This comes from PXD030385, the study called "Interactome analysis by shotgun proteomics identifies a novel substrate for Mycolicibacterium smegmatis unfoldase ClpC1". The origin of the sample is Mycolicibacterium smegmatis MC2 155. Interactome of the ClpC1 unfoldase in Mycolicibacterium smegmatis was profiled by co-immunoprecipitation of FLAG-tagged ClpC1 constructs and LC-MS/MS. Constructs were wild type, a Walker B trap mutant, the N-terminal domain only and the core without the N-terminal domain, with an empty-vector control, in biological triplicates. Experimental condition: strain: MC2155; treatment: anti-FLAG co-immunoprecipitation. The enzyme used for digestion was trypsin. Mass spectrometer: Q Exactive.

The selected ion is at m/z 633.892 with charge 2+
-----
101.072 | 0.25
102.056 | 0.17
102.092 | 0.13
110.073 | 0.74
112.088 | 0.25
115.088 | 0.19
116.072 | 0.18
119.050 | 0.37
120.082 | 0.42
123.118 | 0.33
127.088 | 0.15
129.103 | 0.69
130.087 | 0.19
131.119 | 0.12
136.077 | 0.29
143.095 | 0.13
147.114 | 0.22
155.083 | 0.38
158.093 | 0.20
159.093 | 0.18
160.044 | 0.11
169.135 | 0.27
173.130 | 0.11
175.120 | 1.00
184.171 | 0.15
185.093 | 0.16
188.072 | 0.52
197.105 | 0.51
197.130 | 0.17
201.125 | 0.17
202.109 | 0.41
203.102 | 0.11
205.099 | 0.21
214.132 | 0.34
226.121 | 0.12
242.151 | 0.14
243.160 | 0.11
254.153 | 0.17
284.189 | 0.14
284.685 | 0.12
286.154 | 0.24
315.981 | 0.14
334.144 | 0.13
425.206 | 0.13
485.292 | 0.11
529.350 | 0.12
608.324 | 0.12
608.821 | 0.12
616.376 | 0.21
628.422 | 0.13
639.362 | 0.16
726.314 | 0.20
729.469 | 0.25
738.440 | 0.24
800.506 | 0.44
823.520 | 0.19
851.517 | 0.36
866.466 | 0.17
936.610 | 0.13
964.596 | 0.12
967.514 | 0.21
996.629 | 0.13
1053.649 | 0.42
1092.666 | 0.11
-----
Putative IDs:
1. GRGPVATVLIQR (prob. 0.99)
Chemical formula: C55H99N19O15; Bond coverage: 9 of 11; Organism: Mycolicibacterium smegmatis; Observed mass: 1265.769 Da; Order not fixed by the main ion series: G1-R2, P4-V5
Peaks accounted for:
175.120 y1
529.350 y4
628.422 y5
729.469 y6
800.506 y7
996.629 y9
1053.649 y10
214.132 b2
639.362 b7
851.517 b9
964.596 b10
1092.666 b11
158.093 y1-NH3
286.154 y2-NH3
197.105 b2-NH3
243.160 a3
823.520 a9
936.610 a10
254.153 internal GPV
101.072 imm Q
112.088 imm R-NH3